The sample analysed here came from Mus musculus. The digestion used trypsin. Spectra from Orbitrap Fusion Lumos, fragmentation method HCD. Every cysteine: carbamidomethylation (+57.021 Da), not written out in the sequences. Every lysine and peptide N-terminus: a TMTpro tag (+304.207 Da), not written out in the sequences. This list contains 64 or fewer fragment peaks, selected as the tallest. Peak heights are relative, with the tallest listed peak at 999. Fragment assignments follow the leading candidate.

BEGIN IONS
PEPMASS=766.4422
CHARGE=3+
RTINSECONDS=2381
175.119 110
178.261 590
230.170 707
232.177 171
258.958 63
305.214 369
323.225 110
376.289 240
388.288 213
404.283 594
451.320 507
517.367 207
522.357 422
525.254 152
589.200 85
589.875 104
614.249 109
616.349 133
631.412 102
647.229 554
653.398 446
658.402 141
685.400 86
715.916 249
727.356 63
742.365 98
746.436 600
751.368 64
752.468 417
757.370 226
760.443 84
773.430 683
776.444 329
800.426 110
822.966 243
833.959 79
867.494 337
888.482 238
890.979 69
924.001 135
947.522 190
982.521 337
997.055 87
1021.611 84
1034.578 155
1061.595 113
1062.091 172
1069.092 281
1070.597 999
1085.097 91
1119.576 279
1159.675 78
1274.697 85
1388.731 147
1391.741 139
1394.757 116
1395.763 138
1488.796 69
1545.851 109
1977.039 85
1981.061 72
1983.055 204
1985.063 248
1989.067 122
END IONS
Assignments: 451.320 [y1 +K], 522.357 [y2 +A], 653.398 [y3 +M], 752.468 [y4 +V], 867.494 [y5 +D], 982.521 [y6 +D], 1119.576 [y7 +H], 776.444 [y8++ +K], 833.959 [y9++ +D], 890.979 [y10++ +N], 947.522 [y11++ +I], 404.283 [b1 +V], 517.367 [b2 +I], 631.412 [b3 +N], 746.436 [b4 +D], 589.875 [b5++ +K], 658.402 [b6++ +H], 715.916 [b7++ +D], 1545.851 [b8 +D], 773.430 [b8++], 822.966 [b9++ +V], 888.482 [b10++ +M], 924.001 [b11++ +A], 376.289 [a1], 760.443 [precursor-H2O+++], 685.400 [internal DKH], 800.426 [internal DKHD], 305.214 [intact tag]
Putative peptide: VINDKHDDVMAK
ID confidence: 99%
Modifications: only the fixed ones
Mass error: +0.7 ppm
Share of listed intensity explained: 53%
Bond coverage: 11 of 11
Source protein: 26S proteasome non-ATPase regulatory subunit 1 (Psmd1, Q3TXS7)
Residues: 716-727
Measured neutral mass: 2296.305 Da
Stretches of unproven order: none